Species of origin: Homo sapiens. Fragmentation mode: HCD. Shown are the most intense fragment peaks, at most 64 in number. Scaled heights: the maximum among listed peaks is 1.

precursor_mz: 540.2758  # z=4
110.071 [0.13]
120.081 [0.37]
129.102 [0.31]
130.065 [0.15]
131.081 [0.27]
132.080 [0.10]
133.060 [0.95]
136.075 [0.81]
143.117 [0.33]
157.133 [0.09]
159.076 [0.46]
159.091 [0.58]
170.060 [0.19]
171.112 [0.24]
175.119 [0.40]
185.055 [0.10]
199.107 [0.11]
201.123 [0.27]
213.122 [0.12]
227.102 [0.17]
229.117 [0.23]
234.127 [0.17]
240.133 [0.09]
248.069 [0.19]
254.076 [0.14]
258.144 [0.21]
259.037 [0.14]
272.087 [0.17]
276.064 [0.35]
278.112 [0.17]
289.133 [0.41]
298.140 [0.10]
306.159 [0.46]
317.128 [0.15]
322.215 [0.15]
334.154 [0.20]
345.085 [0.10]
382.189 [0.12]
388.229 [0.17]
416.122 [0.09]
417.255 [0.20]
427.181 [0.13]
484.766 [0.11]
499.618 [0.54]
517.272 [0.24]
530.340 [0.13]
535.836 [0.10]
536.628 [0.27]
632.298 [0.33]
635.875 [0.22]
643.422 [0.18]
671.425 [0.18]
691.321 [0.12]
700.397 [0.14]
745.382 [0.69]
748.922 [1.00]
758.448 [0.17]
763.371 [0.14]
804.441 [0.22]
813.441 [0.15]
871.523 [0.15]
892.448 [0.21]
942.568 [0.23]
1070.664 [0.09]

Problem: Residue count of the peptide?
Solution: Residues: 19.

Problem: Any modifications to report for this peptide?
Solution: Yes, specifically carbamidomethylation on C2.

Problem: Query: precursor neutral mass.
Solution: Take the m/z, subtract 1.00728, multiply what remains by 4, and you get 2157.074 Da.

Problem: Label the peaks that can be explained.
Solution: y1 at 175.12, y3 at 417.26, y4 at 530.34, y5 at 643.42, y5++ at 322.22, y6 at 758.45, y8 at 942.57, y9 at 1070.66, y9++ at 535.84, y11++ at 635.88, y12++ at 700.40, y13++ at 748.92, y13+++ at 499.62, y14++ at 813.44, b2 at 276.06, y14-H2O++ at 804.44, b3-H2O at 345.09, b4-H2O at 416.12, a2 at 248.07, int. SAV-H2O at 240.13, int. SAV at 258.14, int. PEA at 298.14, int. EPEA at 427.18

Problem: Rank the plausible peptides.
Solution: DC(+57.02)SAVEPEAEKALDLINKR 0.99

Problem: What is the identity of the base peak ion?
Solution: The signal at m/z 748.922 corresponds to y13++, namely the last 13 residues (PEAEKALDLINKR), charge 2+.